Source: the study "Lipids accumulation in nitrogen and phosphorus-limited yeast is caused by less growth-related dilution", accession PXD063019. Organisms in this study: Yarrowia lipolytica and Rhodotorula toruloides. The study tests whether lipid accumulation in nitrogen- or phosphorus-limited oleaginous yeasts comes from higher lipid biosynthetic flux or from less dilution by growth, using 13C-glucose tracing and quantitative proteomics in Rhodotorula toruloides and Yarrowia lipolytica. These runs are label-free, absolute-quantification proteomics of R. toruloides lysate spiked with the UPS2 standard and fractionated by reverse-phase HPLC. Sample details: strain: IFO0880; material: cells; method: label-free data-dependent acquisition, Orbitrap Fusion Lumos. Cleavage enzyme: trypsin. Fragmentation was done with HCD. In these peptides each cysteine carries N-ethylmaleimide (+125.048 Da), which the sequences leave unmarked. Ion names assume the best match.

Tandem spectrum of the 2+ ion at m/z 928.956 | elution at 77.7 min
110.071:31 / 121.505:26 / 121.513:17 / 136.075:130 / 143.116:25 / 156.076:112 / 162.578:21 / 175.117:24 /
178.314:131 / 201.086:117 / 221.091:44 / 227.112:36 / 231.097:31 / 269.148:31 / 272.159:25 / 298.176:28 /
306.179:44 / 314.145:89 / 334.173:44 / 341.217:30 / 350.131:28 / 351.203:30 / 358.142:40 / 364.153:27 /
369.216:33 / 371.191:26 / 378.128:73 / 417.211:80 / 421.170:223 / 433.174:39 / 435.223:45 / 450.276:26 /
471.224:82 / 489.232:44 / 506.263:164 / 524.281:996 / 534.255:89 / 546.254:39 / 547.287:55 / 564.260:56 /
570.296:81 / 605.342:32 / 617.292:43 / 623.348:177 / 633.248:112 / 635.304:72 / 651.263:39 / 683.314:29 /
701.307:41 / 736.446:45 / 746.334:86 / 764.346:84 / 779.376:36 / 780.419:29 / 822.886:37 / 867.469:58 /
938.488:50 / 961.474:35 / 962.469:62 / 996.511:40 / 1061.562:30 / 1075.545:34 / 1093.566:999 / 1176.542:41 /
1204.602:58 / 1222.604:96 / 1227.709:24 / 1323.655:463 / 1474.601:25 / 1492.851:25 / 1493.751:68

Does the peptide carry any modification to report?
No, there is none to report.

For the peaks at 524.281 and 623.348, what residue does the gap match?
The peaks are 99.067 apart, matching valine (V) with residue mass 99.068.

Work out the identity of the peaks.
{"y1 +H": 156.076, "y2 +A": 227.112, "y3 +S": 314.145, "y5 +PI": 524.281, "y6 +V": 623.348, "y8 +MI": 867.469, "y9 +E": 996.511, "y10 +P": 1093.566, "y10++": 547.287, "y11 +E": 1222.604, "y12 +T": 1323.655, "y14 +GI": 1493.751, "b2 +AE": 201.086, "b3 +Y": 364.153, "b4 +G": 421.170, "b5 +I": 534.255, "b6 +T": 635.304, "b7 +E": 764.346, "y5-H2O": 506.263, "y6-H2O": 605.342, "y10-H2O": 1075.545, "y11-H2O": 1204.602, "b6-H2O": 617.292, "b7-H2O": 746.334, "internal YG": 221.091, "internal TE": 231.097, "internal GIT": 272.159, "internal PIS": 298.176, "internal YGI": 334.173, "internal EYG": 350.131, "internal PEM": 358.142, "internal YGIT": 435.223, "internal PEMI": 471.224, "internal PEMIV": 570.296, "imm H": 110.071, "imm Y": 136.075}

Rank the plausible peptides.
* AEYGITEPEMIVPISAH	very strong, 99%

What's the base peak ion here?
Peak m/z 1093.566 -> y10: the last 10 residues (PEMIVPISAH), charge 1+.